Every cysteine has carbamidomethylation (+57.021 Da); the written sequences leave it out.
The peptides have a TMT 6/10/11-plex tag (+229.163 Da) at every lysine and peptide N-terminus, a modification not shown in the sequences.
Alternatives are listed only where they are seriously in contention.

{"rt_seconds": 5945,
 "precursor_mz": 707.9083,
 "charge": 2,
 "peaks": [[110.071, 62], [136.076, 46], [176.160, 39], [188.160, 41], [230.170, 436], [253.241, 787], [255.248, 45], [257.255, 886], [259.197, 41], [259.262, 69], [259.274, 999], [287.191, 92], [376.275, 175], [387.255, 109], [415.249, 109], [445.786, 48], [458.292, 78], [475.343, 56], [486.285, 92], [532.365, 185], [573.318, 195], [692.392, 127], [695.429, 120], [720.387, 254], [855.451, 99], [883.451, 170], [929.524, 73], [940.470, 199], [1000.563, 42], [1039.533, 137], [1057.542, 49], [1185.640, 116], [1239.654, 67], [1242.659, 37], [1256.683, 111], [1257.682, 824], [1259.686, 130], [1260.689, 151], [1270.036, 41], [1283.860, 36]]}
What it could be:
#1 GQASFYGVK [0.99]
Precursor error: -0.1 ppm
Share of listed intensity explained: 38%
Bonds covered: 8 of 8
Protein's organism: Mytilus galloprovincialis
Measured neutral mass: 1413.802 Da
Residues whose order the peaks leave open: none
Fragment annotation: {"intact tag": 230.170, "b5": 720.387, "b7": 940.470, "b4": 573.318, "y3": 532.365, "y1": 376.275, "b6": 883.451, "b8": 1039.533, "a5": 692.392, "y4": 695.429, "b2": 415.249, "a2": 387.255, "a6": 855.451, "b1": 287.191, "b3": 486.285, "a3": 458.292, "y6": 929.524, "y2": 475.343, "imm. Y": 136.076, "y7": 1000.563, "a1": 259.197}

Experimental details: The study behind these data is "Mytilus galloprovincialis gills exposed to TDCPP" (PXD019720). Organism: Mytilus galloprovincialis. Experimental condition: run type: fraction series; material: gills; mixed conditions: control, solvent control (acetone) and TDCPP 10 µg/L at 7 and 28 days; extract: high pH reversed-phase peptide fraction; fraction: fraction 6. Protein cleavage by trypsin. For these measurements the instrument was LTQ Orbitrap Elite.